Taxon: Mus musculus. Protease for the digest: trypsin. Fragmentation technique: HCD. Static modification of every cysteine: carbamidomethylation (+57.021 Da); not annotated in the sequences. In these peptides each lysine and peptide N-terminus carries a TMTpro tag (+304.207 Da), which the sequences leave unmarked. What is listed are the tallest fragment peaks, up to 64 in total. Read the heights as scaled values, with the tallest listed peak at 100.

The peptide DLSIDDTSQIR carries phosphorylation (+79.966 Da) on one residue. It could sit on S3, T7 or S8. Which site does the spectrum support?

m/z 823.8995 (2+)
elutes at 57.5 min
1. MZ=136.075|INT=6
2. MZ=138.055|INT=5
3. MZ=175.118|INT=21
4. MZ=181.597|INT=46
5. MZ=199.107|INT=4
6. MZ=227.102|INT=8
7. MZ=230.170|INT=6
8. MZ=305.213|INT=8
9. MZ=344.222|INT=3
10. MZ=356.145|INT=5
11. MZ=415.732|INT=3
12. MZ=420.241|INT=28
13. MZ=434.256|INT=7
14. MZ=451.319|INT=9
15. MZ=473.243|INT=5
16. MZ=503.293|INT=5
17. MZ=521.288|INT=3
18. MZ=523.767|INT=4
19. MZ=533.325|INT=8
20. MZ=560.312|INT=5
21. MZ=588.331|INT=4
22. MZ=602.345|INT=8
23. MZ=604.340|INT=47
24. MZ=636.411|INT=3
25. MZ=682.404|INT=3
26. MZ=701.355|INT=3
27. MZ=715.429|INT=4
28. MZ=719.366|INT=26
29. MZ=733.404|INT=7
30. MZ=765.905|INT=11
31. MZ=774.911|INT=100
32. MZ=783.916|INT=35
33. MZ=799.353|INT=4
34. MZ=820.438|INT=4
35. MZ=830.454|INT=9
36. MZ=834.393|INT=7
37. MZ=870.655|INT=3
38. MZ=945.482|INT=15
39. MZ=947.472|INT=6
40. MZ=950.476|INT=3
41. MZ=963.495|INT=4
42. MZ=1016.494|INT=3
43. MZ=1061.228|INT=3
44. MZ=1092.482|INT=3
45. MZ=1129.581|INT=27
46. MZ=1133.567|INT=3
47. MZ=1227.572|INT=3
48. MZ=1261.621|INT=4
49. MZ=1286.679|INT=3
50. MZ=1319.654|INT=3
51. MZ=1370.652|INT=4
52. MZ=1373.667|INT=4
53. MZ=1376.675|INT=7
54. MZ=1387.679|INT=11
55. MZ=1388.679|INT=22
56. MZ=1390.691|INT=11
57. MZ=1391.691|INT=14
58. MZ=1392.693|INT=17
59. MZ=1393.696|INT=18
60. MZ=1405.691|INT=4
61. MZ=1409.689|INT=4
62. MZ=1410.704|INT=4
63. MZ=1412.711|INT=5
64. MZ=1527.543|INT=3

The modification is located at S3, i.e. DLS(ph)IDDTSQIR. Supporting ion data: y5 at 604.340, y6 at 719.366 and y7 at 834.393. Fit: S3, not T7. On the basis of y5 at 604.340, y6 at 719.366 and y7 at 834.393, the site that fits is S3, not S8.

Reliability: 99%
Ion assignments:
774.911 precursor-H3PO4++
604.340 y5
420.241 b1
1129.581 y10-H3PO4
719.366 y6
175.118 y1
945.482 b6-H3PO4
830.454 b5-H3PO4
533.325 b2
602.345 b3-H3PO4
305.213 intact tag
834.393 y7
947.472 y8
503.293 y4
715.429 b4-H3PO4
1261.621 b9-H3PO4
1016.494 y9-H3PO4
701.355 y6-H2O
1133.567 b8-H3PO4